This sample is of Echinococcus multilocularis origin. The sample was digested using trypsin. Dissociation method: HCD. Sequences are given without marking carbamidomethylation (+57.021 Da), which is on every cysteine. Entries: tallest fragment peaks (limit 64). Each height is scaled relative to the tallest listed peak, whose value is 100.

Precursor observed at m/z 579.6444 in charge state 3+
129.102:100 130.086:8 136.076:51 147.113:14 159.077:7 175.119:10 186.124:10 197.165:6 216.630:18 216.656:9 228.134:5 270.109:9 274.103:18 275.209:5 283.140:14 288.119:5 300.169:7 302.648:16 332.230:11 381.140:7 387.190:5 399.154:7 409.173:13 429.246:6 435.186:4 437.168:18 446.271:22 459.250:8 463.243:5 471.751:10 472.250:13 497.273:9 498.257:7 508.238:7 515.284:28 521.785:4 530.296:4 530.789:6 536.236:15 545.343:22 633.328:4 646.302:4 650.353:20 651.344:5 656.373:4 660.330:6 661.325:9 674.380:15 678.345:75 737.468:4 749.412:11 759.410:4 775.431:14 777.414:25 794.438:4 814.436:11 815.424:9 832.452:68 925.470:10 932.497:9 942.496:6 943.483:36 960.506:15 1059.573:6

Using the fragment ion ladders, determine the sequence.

The 3+ precursor ion, m/z 579.6444, has neutral mass 1735.911 Da.

Reading from the C-terminal end, the y series starts at water plus a proton (19.018):
y1 147.113: +128.095 = K
y2 275.209: +128.096 = K
y3 332.230: +57.021 = G
y4 446.271: +114.041 = N
y5 545.343: +99.072 = V
y6 674.380: +129.037 = E
y7 775.431: +101.051 = T
y8 832.452: +57.021 = G
y9 960.506: +128.054 = Q
y10 1059.573: +99.067 = V
Delta (MH+ - last y): 677.35 = a gap (residues unknown)

The b-ion series, read from the N-terminus, with a start of 1.007 (one proton):
b(n) 515.284: +514.277 = a gap (residues unknown)
b(n) 678.345: +163.061 = Y
b(n) 777.414: +99.069 = V

What the steps support is <514.277>YVQGTEVNGKK; they leave the rest open.

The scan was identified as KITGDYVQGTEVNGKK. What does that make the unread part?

KITGD weighs 514.275, for the gap of 514.277.
Total: 1735.910 Da calculated, 1735.911 Da from the precursor.

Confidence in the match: 0.99
Fragment ions:
y1	147.11
y2	275.21
y3	332.23
y4	446.27
y5	545.34
y6	674.38
y7	775.43
y8	832.45
y9	960.51
y10	1059.57
y10(2+)	530.30
b5	515.28
b6	678.35
b7	777.41
y1-H2O	129.10
y1-NH3	130.09
y4-NH3	429.25
y6-H2O	656.37
y8-H2O	814.44
y8-NH3	815.42
y9-H2O	942.50
y9-NH3	943.48
y9-H2O(2+)	471.75
y9-NH3(2+)	472.25
y10-NH3(2+)	521.79
b5-H2O	497.27
b5-NH3	498.26
b6-H2O	660.33
b6-NH3	661.33
b7-H2O	759.41
a6	650.35
int(TG)	159.08
int(GK)	186.12
int(VQ)	228.13
int(GTE-H2O)	270.11
int(TGD)	274.10
int(GTE)	288.12
int(NGK)	300.17
int(ITGD)	387.19
int(GDYV)	435.19
int(TGDY)	437.17
imm(Y)	136.08